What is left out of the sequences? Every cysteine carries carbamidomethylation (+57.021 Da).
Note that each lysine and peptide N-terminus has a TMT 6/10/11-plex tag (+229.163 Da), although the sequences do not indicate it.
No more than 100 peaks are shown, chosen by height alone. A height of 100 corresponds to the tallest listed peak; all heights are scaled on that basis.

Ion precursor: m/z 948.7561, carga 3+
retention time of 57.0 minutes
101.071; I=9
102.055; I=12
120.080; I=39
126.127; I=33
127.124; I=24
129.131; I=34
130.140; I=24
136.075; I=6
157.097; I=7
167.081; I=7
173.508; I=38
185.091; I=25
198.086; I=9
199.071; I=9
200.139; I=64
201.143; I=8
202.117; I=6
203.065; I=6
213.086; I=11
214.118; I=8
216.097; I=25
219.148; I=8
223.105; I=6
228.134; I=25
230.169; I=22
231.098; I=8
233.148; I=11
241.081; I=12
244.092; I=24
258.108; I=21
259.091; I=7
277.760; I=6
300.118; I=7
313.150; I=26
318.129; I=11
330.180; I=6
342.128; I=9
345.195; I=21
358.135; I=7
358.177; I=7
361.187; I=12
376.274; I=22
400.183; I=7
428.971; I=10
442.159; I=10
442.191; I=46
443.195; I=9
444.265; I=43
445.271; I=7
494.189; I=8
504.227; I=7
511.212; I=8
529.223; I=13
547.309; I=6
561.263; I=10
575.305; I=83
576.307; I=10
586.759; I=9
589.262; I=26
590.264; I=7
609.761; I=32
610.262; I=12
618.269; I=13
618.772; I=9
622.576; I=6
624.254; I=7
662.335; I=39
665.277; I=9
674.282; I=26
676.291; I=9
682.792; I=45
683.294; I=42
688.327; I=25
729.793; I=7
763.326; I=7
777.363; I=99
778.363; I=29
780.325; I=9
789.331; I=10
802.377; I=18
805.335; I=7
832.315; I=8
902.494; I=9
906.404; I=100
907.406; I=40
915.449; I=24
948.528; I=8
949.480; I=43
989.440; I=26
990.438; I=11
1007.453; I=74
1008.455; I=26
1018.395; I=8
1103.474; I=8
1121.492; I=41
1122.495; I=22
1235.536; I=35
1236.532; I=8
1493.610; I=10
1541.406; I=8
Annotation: immonium Q (101.071), y1-H2O (102.055), immonium F (120.080), reporter ion (126.127), reporter ion (127.124), reporter ion (129.131), reporter ion (130.140), whole tag (230.169), y2 (233.148), internal TES-H2O (300.118), internal PSQ (313.150), internal TES (318.129), b1 (345.195), internal NNE (358.135), internal FVN (361.187), internal SPSQ (400.183), internal PSQE (442.191), internal PSQE iso1 (443.195), b2 (444.265), b2 iso1 (445.271), a3 (547.309), b3 (575.305), b3 iso1 (576.307), internal PSQEF (589.262), internal PSQEF iso1 (590.264), b4 (662.335), internal PSQEFV (688.327), b5 (777.363), b5 iso1 (778.363), b6 (906.404), b6 iso1 (907.406), b7-H2O (989.440), b7-H2O iso1 (990.438), b7 (1007.453), b7 iso1 (1008.455), b8-H2O (1103.474), b8 (1121.492), b8 iso1 (1122.495), b9 (1235.536), b9 iso1 (1236.532), b11 (1493.610)
Call: DVMSDETNNEETESPSQEFVNIT [almost certain]
PTMs: only the fixed ones | Formula: C114[13C]4H183N28[15N]O50S | Calculated monoisotopic mass: 2843.2494 Da | Error: -1.0 ppm | Bonds covered: 11 of 22 | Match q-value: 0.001 | Source protein: Microtubule-associated protein 1B (MAP1B, P46821) | Observed mass: 2843.246 Da | Cleavage: one end was not made by the enzyme | Order not shown by the fragments: T12-N21, I22-T23

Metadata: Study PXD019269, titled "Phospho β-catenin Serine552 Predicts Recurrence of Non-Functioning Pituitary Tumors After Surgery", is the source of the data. The sample analysed here came from Homo sapiens. Recorded for this sample: material: pituitary tumour tissue; clinical group: non-functioning pituitary tumour; extract: TiO2 phosphopeptide enrichment; tmt channels: non-invasive/non-recurrent (126), invasive (127, 129), recurrent (130); fraction: bRPLC fraction 2. Protein digestion was performed with trypsin. Measured on LTQ Orbitrap (HCD).